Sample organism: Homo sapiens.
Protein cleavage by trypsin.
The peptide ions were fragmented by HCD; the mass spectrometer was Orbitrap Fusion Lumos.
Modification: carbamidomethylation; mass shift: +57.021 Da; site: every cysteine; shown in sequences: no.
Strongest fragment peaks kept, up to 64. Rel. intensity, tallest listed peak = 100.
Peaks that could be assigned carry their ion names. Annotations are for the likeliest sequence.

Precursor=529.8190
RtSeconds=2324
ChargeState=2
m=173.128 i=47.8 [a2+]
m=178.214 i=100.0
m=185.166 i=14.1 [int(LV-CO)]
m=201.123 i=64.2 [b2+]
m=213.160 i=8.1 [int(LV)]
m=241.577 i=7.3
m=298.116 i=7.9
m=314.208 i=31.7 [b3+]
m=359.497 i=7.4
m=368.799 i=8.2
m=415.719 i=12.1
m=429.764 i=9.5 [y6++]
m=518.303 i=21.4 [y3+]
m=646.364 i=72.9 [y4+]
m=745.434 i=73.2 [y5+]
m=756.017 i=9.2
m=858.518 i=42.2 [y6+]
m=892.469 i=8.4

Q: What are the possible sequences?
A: {"SLLVQTK(gg)R": "near certain, 99%"}

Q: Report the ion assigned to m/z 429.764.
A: m/z 429.764 corresponds to y6++, i.e. the last 6 residues (LVQTKR), charge 2+.

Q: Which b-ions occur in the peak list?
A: b2 and b3.

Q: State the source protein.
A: Large ribosomal subunit protein uL3 (RPL3, P39023), residues 350 to 357.